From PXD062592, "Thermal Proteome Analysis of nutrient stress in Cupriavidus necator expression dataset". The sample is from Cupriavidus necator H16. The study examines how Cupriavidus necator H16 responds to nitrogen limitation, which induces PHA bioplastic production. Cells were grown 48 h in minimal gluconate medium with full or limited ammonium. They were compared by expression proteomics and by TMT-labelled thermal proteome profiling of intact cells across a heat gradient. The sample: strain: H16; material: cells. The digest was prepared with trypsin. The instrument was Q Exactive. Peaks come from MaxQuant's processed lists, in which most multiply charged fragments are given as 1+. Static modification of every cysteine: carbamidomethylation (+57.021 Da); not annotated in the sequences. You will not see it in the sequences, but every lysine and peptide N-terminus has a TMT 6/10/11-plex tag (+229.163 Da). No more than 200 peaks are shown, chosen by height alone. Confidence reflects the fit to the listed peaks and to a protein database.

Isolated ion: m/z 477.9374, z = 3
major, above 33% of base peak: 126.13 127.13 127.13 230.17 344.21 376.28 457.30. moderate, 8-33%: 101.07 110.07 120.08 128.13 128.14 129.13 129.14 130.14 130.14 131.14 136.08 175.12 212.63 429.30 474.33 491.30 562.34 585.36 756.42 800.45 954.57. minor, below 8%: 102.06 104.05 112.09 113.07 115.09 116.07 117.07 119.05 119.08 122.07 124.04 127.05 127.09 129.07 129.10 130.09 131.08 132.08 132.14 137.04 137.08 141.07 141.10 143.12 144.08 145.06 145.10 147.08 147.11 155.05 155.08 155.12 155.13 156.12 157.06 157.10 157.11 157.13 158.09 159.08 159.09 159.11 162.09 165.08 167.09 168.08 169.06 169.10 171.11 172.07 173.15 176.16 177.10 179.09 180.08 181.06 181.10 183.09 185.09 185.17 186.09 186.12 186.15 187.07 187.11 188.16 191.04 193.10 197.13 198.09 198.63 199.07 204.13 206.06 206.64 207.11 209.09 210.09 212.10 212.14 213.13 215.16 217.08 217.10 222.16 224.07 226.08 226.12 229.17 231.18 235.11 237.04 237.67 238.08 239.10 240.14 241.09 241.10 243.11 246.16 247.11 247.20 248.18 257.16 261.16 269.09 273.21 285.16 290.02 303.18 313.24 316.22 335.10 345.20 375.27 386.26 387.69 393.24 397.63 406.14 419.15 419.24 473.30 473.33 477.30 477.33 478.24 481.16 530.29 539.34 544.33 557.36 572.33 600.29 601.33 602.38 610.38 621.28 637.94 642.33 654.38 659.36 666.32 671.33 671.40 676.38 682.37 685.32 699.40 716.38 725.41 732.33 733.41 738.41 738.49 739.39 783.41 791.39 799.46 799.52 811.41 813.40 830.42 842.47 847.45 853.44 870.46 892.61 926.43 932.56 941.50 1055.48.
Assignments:
ion	m/z
y1 +K	376.28
y2 +D	491.30
y2^2+	246.16
y3 +A	562.34
y4 +N	676.38
y5 +G	733.41
y6 +N	847.45
b1 +N	344.21
b2 +L	457.30
b3 +Q	585.36
b4 +N	699.40
b5 +G	756.42
b6 +N	870.46
b7 +A	941.50
y2-H2O	473.30
y3-H2O	544.33
y4-NH3	659.36
y5-NH3	716.38
y6-NH3	830.42
b4-NH3	682.37
b5-H2O	738.41
b5-NH3	739.39
b6-NH3	853.44
a1	316.22
a2	429.30
a3	557.36
a6	842.47
internal NG-CO	144.08
internal NA-CO	158.09
internal AD-CO	159.08
internal NG	172.07
internal NA	186.09
internal AD	187.07
internal QN	243.11
imm(Q)	101.07
intact tag	230.17
tag reporter	126.13
tag reporter	127.13
tag reporter	127.13
tag reporter	128.13
tag reporter	128.14
tag reporter	129.13
tag reporter	129.14
tag reporter	130.14
tag reporter	130.14
tag reporter	131.14
tag reporter isotope	132.14
intact tag isotope	231.18
Candidate: NLQNGNADK (99%)
Calculated monoisotopic mass: 1430.7883 Da | Error: +1.4 ppm | Share of listed intensity explained: 62% | Bond coverage: 8 of 8 | Order not fixed by the main ion series: none